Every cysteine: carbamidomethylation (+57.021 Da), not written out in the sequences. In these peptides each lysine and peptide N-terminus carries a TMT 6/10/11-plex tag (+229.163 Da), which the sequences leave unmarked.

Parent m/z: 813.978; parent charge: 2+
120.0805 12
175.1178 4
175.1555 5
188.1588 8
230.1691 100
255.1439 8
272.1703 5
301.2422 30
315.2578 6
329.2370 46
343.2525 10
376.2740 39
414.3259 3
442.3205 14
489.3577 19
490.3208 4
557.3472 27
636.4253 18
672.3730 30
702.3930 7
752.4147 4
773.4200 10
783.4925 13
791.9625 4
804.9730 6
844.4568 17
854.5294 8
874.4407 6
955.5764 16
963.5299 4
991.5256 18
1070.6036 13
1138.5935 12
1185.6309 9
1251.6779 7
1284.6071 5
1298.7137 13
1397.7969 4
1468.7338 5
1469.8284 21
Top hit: VIDDTAFFLK
Probability correct: 99%
Modified residues: only the fixed ones
Intensity explained: 82%
Backbone bonds with an ion: 9 of 9
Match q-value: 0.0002
Source protein: Uncharacterized protein (NEMVEDRAFT_v1g241557, A7RYG4)
Position in protein: 616-625
Order taken from the database: none
Fragment matches:
mz,ion
376.2740,y1
489.3577,y2
636.4253,y3
783.4925,y4
854.5294,y5
955.5764,y6
1070.6036,y7
1185.6309,y8
1298.7137,y9
329.2370,b1
442.3205,b2
557.3472,b3
672.3730,b4
773.4200,b5
844.4568,b6
991.5256,b7
1138.5935,b8
1251.6779,b9
301.2422,a1
414.3259,a2
963.5299,a7
804.9730,parent-H2O++
120.0805,F immonium
230.1691,whole tag

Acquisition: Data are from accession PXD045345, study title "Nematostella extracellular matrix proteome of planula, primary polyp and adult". Origin (species): Nematostella vectensis. Conditions of this sample: material: decellularized mesoglea (extracellular matrix). enzyme=trypsin. The measurements were made on Q Exactive.